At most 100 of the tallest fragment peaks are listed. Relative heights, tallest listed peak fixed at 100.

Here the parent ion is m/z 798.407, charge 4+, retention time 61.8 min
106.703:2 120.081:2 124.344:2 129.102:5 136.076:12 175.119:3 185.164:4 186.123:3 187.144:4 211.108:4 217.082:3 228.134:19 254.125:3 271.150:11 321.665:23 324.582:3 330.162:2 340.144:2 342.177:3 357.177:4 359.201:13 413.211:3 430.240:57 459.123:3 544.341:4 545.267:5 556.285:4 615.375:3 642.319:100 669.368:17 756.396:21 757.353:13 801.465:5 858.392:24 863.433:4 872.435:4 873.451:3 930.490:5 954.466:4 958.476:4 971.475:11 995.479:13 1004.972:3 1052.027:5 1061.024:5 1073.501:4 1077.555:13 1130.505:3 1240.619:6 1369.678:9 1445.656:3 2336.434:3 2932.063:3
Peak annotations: 175.119 y1 +R, 359.201 y3 +PS, 430.240 y4 +A, 545.267 y5 +D, 642.319 y6 +P, 321.665 y6 2+, 757.353 y7 +D, 858.392 y8 +T, 971.475 y9 +L, 271.150 b2 +NR, 556.285 b5 +PTS, 669.368 b6 +I, 756.396 b7 +S, 958.476 b8 +W[Oxidation], 1073.501 b9 +D, 1130.505 b10 +G, 1445.656 b13 +LDS, 872.435 b16 2+ +GKL, 1061.024 b19 2+ +YTL, 342.177 y3-NH3, 413.211 y4-NH3, 954.466 y9-NH3, 254.125 b2-NH3, 863.433 b16-H2O 2+, 995.479 b18-H2O 2+, 1052.027 b19-H2O 2+, 186.123 internal GK, 217.082 internal TD, 136.076 Y immonium
Sequence: NRPTSISW[Oxidation]DGLDSGKLYTLVLTDPDAPSR
Match confidence: probable, 90%
Modifications: oxidation on W8; Theoretical neutral mass: 3189.5942 Da; Bond coverage: 18 of 28; Protein: Phosphatidylethanolamine-binding protein 1 (PEBP1, P30086); Location: 48-76; Protein's organism: Homo sapiens; Precursor neutral mass: 3189.599 Da

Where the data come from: Sample: Homo sapiens. Digested with trypsin. The measurements were made on Q Exactive HF.